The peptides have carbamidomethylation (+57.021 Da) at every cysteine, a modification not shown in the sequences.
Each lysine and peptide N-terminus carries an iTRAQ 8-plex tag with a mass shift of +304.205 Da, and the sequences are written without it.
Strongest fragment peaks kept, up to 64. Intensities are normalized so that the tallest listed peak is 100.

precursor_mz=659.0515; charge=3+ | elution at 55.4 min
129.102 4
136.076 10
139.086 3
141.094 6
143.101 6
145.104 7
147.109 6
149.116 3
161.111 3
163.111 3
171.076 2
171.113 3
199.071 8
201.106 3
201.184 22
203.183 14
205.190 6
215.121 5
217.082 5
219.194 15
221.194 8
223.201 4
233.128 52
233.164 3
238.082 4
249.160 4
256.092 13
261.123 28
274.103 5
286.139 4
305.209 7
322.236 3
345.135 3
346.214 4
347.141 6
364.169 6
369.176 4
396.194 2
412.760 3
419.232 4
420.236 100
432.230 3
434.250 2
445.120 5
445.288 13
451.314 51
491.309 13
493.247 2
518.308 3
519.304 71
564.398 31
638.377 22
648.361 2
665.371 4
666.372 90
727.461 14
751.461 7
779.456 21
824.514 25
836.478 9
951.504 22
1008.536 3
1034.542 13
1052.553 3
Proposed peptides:
1. DVFLGDTVPYIK (very strong)
PTMs: only the fixed ones
Molecular formula: C79[13C]14H147N19[15N]2O25
Theoretical neutral mass: 1974.1287 Da
Precursor error: +2.0 ppm
Source protein: PDZ domain-containing protein 8 (Pdzd8, D3ZXY2)
Residues: 146-157
Measured neutral mass: 1974.133 Da
Order not fixed by the main ion series: none
Explained peaks:
129.102 4 n/a
136.076 10 immonium Y
139.086 3 n/a
141.094 6 n/a
143.101 6 n/a
145.104 7 n/a
147.109 6 n/a
149.116 3 n/a
161.111 3 n/a
163.111 3 n/a
171.076 2 n/a
171.113 3 int(LG)
199.071 8 int(DT-H2O)
201.106 3 n/a
201.184 22 n/a
203.183 14 n/a
205.190 6 n/a
215.121 5 n/a
217.082 5 int(DT)
219.194 15 n/a
221.194 8 n/a
223.201 4 n/a
233.128 52 int(PY-CO)
233.164 3 n/a
238.082 4 n/a
249.160 4 n/a
256.092 13 int(GDT-H2O)
261.123 28 int(PY)
274.103 5 int(GDT)
286.139 4 int(LGD)
305.209 7 intact tag
322.236 3 n/a
345.135 3 n/a
346.214 4 n/a
347.141 6 n/a
364.169 6 n/a
369.176 4 n/a
396.194 2 n/a
412.760 3 y4²⁺
419.232 4 n/a
420.236 100 b1
432.230 3 n/a
434.250 2 n/a
445.120 5 n/a
445.288 13 n/a
451.314 51 y1
491.309 13 a2
493.247 2 n/a
518.308 3 n/a
519.304 71 b2
564.398 31 y2
638.377 22 a3
648.361 2 b3-H2O
665.371 4 n/a
666.372 90 b3
727.461 14 y3
751.461 7 a4
779.456 21 b4
824.514 25 y4
836.478 9 b5
951.504 22 b6
1008.536 3 n/a
1034.542 13 b7-H2O
1052.553 3 b7

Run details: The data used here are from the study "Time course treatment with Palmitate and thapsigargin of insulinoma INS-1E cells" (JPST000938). Sampled organism(s): Rattus rattus. Sample conditions: material: INS-1E insulinoma cells; strain: INS-1E. Enzyme used for proteolysis: trypsin. Fragmentation was carried out by HCD, with LTQ Orbitrap Velos as the instrument.